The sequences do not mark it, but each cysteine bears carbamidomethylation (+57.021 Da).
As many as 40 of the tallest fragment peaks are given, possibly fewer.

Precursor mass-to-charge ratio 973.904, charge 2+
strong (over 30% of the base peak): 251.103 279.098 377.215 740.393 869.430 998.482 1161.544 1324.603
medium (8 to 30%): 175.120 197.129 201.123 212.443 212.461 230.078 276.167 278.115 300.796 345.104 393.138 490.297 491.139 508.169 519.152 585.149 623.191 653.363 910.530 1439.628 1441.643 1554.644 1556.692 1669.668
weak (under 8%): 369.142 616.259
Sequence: DYNDDYYEESYLTTR
Est. probability: 0.99
Lower-ranked matches: none close
Share of listed intensity explained: 84%
Bonds covered: 13 of 14
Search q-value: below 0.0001
Protein: Emerin (Emd, Q63190)
Protein positions: 90-104
Species: Rattus norvegicus
Observed mass: 1945.793 Da
Fragment ions: [(175.120, "y1"), (276.167, "y2"), (377.215, "y3"), (490.297, "y4"), (653.363, "y5"), (740.393, "y6"), (869.430, "y7"), (998.482, "y8"), (1161.544, "y9"), (1324.603, "y10"), (1439.628, "y11"), (1554.644, "y12"), (279.098, "b2"), (393.138, "b3"), (508.169, "b4"), (623.191, "b5"), (491.139, "b4-NH3"), (251.103, "a2"), (230.078, "internal ND"), (278.115, "internal YN"), (345.104, "internal NDD")]

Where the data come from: The sample under study is from Rattus norvegicus. Enzymatic digestion was performed using trypsin. MS/MS on Q Exactive, fragmentation by HCD.